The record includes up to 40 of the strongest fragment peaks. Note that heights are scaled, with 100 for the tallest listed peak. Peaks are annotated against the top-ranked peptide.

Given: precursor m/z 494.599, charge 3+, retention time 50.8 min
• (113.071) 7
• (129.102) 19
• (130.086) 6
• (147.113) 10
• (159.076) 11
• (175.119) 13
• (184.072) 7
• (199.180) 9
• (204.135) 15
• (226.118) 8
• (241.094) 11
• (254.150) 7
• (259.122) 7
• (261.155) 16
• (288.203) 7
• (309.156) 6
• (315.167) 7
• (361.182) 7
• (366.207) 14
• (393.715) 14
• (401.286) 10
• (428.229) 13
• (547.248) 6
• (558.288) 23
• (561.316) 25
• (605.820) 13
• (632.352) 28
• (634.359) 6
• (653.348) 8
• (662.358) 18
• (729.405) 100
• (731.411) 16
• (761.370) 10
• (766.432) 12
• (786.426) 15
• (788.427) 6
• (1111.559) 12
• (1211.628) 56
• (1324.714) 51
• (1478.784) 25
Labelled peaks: 147.113 [y1], 204.135 [y2], 558.288 [y5], 1111.559 [y9], 605.820 [y10²⁺], 662.358 [y11²⁺], 159.076 [b2], 129.102 [y1-H2O], 130.086 [y1-NH3], 315.167 [y3-H2O], 653.348 [y11-H2O²⁺], 254.150 [b3-H2O]
Best match: GTLVRPWNPQEGK - very strong, 99%
Mods: none
Calculated monoisotopic mass: 1480.7787 Da
Cleavages seen: 6 of 12
Species: Drosophila melanogaster
Measured neutral mass: 1480.775 Da
Residues the ladder does not order: G1-T2, R5-N8, P9-E11
Further peaks fit a co-eluting peptide: GGSGPAC[+57.0215]LLR (2+, m/z 494.26): 175.119 [y1], 288.203 [y2], 401.286 [y3], 561.316 [y4], 632.352 [y5], 729.405 [y6], 786.426 [y7]

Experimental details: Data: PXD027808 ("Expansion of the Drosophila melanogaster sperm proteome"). The biological material was derived from Drosophila melanogaster. Sample conditions: strain: w1118; material: sperm from seminal vesicles; time: 7 days old; medium: cornmeal medium. Proteins were digested with trypsin. The instrument was Q Exactive.